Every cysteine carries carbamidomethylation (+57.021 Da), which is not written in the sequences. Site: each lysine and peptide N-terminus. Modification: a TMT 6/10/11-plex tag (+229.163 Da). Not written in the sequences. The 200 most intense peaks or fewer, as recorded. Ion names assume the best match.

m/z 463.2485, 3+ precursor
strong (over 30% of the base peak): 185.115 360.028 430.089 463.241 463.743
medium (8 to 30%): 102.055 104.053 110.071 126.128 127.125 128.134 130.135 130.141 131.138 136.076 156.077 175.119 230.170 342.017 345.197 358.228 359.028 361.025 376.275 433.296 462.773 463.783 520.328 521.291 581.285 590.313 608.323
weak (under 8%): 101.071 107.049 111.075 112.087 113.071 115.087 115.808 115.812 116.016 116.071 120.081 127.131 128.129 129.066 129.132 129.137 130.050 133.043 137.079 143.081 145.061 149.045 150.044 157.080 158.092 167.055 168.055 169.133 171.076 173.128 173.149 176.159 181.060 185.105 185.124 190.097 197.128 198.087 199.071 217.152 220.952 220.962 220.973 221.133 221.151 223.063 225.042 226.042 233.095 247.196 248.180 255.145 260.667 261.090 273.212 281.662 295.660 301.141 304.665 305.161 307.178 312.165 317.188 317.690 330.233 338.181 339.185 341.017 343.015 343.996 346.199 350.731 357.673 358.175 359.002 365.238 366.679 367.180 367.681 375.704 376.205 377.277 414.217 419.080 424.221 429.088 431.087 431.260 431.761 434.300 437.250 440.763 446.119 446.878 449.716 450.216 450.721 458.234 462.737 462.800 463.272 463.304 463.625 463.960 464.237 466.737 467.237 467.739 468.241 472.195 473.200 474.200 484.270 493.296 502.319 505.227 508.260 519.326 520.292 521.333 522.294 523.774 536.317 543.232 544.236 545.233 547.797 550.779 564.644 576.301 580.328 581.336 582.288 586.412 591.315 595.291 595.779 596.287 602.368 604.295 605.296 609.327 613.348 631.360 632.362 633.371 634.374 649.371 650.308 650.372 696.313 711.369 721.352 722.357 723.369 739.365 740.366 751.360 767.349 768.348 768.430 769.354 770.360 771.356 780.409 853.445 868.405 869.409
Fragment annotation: 376.28 (y1 +K), 433.30 (y2 +G), 217.15 (y2++), 520.33 (y3 +S), 260.67 (y3++), 649.37 (y4 +E), 780.41 (y5 +M), 358.23 (b1 +Q), 521.29 (b2 +Y), 608.32 (b3 +S), 739.37 (b4 +M), 868.41 (b5 +E), 502.32 (y3-H2O), 631.36 (y4-H2O), 590.31 (b3-H2O), 721.35 (b4-H2O), 330.23 (a1), 493.30 (a2), 580.33 (a3), 711.37 (a4), 101.07 (Q immonium), 102.06 (E immonium), 104.05 (M immonium), 136.08 (Y immonium), 230.17 (whole tag), 126.13 (tag reporter), 127.13 (tag reporter), 127.13 (tag reporter), 128.13 (tag reporter), 128.13 (tag reporter), 129.13 (tag reporter), 129.14 (tag reporter), 130.14 (tag reporter), 130.14 (tag reporter), 131.14 (tag reporter), 137.08 (Y immonium iso1), 377.28 (y1 iso1), 434.30 (y2 iso1), 521.33 (y3 iso1), 522.29 (b2 iso1), 581.34 (a3 iso1), 591.32 (b3-H2O iso1), 609.33 (b3 iso1), 632.36 (y4-H2O iso1), 650.37 (y4 iso1), 722.36 (b4-H2O iso1), 740.37 (b4 iso1), 869.41 (b5 iso1)
Suggested sequence: QYSMESGK
ID confidence: 0.99
PTMs: only the fixed ones
Formula: C54[13C]8H100N12[15N]2O19S
Explained intensity: 31%
Cleavages seen: 7 of 7
Protein match: Transcription termination factor Rho (rho, A0A6P1ZIF2)
Location: 161-168
Protein's organism: Oceanidesulfovibrio marinus
Observed mass: 1386.724 Da

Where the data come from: Organism of origin: Oceanidesulfovibrio marinus. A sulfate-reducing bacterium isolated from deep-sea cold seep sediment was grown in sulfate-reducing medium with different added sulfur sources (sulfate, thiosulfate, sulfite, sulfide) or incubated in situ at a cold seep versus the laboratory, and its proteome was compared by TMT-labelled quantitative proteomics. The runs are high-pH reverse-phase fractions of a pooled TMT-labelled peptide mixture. Recorded for this sample: run type: fraction series; strain: CS1; material: cells. Enzyme used for proteolysis: trypsin. Data were collected with HCD fragmentation on Q Exactive Plus.